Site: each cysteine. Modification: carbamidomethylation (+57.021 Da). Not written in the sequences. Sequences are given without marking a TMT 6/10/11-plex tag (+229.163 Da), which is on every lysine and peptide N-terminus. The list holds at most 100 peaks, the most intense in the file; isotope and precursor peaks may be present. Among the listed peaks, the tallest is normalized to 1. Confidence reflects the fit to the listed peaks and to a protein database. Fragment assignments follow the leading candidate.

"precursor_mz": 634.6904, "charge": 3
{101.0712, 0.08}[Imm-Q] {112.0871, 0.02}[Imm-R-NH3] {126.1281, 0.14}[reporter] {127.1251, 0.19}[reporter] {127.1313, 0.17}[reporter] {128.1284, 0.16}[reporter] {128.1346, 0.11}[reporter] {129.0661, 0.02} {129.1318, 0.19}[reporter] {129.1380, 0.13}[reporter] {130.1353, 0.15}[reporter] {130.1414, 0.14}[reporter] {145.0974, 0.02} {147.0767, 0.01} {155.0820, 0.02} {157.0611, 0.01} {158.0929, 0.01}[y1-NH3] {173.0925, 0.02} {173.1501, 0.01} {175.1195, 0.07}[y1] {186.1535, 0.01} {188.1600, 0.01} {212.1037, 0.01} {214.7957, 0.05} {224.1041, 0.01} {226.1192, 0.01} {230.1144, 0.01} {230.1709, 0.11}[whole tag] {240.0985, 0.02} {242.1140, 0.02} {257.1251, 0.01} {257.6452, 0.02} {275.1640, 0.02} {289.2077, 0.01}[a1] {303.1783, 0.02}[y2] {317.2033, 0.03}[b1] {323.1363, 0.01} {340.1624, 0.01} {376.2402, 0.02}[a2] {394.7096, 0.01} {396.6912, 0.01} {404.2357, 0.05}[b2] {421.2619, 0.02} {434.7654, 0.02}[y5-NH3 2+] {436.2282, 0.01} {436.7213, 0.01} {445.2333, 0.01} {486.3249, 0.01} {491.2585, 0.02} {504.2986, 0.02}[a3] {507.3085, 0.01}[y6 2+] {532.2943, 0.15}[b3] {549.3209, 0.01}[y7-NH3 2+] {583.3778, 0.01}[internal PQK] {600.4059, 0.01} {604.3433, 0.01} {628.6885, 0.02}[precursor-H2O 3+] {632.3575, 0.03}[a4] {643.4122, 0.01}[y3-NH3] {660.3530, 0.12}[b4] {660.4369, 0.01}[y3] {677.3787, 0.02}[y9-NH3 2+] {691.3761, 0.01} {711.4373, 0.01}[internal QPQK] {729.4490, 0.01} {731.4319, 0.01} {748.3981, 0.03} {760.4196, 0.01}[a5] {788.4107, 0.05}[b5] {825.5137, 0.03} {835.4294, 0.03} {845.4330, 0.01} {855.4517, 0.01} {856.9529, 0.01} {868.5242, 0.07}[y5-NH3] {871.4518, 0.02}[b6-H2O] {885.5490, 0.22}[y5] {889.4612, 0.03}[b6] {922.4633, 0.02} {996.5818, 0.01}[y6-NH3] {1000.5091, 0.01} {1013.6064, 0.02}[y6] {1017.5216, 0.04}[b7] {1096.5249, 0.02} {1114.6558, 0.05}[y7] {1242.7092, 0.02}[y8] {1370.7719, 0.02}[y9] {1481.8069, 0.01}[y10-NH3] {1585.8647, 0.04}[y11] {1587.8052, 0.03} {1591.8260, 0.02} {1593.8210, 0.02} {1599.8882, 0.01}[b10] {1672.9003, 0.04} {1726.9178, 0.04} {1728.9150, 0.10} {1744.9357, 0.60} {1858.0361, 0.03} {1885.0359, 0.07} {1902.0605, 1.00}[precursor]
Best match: SSQQQTQPQKQR (near certain)
Modifications: only the fixed ones
Formula: C73[13C]8H138N24[15N]2O26
Monoisotopic mass: 1901.0485 Da
Precursor mass error: +0.5 ppm
Share of listed intensity explained: 71%
Cleavages seen: 10 of 11
Precursor neutral mass: 1901.049 Da
Order not fixed by the main ion series: P8-Q9

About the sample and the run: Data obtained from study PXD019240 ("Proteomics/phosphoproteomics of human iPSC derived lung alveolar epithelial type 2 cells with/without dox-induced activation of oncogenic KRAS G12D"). Sample source (organism): Homo sapiens. Sample details: strain: iPSC line with NKX2-1 GFP and SFTPC tdTomato reporters; material: iPSC-derived alveolar epithelial type 2 cells; genotype: doxycycline-inducible KRAS G12D in AAVS1; extract: whole proteome; tmt mix: doxycycline vs vehicle. Digestion was done with trypsin. The mass spectrometer used for acquisition was Q Exactive HF-X. The software merged each recognised isotope cluster into one peak at charge 1.